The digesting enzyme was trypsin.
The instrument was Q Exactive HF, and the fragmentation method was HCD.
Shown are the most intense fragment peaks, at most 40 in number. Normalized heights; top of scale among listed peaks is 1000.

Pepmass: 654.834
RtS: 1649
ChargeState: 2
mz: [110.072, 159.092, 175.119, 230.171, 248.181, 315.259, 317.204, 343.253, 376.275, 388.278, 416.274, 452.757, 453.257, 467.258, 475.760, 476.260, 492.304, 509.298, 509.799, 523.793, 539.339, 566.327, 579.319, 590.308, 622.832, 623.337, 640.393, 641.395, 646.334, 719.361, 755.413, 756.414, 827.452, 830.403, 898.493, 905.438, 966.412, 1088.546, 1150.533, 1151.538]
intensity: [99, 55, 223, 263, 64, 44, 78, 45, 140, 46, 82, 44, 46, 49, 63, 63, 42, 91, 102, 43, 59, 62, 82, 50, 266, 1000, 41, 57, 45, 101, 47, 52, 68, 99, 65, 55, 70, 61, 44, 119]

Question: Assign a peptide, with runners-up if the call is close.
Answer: {"[+229.1629]-IC[+57.0215]SEWQTR": 0.99}

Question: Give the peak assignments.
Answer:
- y1, 175.119
- y7, 966.412
- b1, 343.253
- b4, 719.361
- b5, 905.438
- a1, 315.259
- Imm-W, 159.092
- cleaved tag, 230.171

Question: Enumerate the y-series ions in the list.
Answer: y1 and y7.

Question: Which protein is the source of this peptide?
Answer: Thrombospondin type-1 domain-containing protein 4 (Thsd4, A0A8I6AN95), residues 734 to 741.